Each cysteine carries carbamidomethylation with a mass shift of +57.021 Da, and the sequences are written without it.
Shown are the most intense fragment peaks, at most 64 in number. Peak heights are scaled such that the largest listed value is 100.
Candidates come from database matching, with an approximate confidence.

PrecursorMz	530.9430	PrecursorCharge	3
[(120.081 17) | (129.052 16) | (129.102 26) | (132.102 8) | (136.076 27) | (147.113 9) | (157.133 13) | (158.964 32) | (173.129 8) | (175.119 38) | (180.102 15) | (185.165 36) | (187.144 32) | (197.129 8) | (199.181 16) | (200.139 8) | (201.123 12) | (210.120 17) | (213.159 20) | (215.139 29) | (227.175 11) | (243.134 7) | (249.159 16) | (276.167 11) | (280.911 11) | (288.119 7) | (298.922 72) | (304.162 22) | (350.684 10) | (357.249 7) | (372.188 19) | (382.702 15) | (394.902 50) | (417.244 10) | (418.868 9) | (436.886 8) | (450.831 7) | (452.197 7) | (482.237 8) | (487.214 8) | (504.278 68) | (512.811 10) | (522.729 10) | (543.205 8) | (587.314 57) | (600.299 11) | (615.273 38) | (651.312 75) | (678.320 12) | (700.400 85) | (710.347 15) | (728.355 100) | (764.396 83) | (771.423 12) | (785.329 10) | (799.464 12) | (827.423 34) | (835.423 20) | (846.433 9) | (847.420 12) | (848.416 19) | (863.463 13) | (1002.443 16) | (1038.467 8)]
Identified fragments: 175.119 is y1, 304.162 is y2, 417.244 is y3, 504.278 is y4, 651.312 is y5, 764.396 is y6, 382.702 is y6(2+), 863.463 is y7, 372.188 is b4, 487.214 is b5, 615.273 is b7, 728.355 is b8, 827.423 is b9, 587.314 is y5-CH4SO, 700.400 is y6-CH4SO, 799.464 is y7-CH4SO, 846.433 is y7-NH3, 120.081 is b3-H2O(2+), 710.347 is b8-H2O
Leading candidate: AGKDN[Deamidated]GALVLM[Oxidation]SLER
Est. probability: 0.98
Modified residues: deamidation on N5 and oxidation on M11
Error: -0.7 ppm
Intensity explained: 50%
Protein match: TPM domain-containing protein (NVIE_017510, A0A060HHE5)
Protein positions: 120-134
Protein's organism: Nitrososphaera viennensis

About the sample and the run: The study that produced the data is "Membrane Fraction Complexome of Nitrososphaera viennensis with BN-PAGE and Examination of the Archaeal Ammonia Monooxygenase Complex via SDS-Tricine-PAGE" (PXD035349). The sample material stems from Nitrososphaera viennensis EN76. Cleavage enzyme: trypsin. Acquired on Q Exactive HF. Charge deconvolution was applied to those fragments whose charge was readable.